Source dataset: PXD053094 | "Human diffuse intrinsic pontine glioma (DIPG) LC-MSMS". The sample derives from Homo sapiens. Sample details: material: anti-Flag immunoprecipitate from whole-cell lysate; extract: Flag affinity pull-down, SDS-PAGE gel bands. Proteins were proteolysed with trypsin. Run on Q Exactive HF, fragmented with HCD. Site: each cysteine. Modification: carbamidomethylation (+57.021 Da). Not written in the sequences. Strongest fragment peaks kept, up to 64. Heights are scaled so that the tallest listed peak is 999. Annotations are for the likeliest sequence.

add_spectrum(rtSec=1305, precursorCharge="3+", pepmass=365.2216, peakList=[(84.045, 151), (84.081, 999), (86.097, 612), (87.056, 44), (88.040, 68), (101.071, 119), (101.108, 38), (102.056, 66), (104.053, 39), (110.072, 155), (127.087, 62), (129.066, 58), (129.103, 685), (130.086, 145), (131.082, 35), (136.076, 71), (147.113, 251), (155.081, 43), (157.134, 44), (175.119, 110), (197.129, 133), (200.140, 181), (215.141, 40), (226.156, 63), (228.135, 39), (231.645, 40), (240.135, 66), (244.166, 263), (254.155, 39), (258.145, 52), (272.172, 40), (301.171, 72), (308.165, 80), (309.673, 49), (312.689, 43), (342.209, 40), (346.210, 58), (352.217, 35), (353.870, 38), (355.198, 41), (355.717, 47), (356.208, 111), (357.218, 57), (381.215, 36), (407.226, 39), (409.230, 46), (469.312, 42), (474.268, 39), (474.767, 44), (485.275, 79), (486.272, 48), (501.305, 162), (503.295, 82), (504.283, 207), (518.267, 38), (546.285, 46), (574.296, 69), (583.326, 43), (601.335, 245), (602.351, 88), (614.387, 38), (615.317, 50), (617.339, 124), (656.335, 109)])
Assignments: 147.113 y(1) +K, 346.210 y(3) +AQ, 254.155 b(4)++, 474.268 b(8)++, 129.103 y(1)-H2O, 130.086 y(1)-NH3, 258.145 y(2)-NH3, 474.767 y(8)-NH3++, 240.135 b(2)-NH3, 309.673 b(5)-NH3++, 101.108 a(1), 84.045 Q-NH3 immonium, 84.081 K-NH3 immonium, 86.097 L/I immonium, 101.071 Q immonium, 110.072 H immonium
Rank 1: KQIHQIAQK - 0.90
Calculated mass: 1092.6404 Da
Error: +2.4 ppm
Matched intensity: 49%
Cleavages seen: 3 of 8
From protein: NF-kappa-B-repressing factor (NKRF, O15226)
Residues: 634-642
Order not fixed by the main ion series: K1-H4, Q5-I6, A7-Q8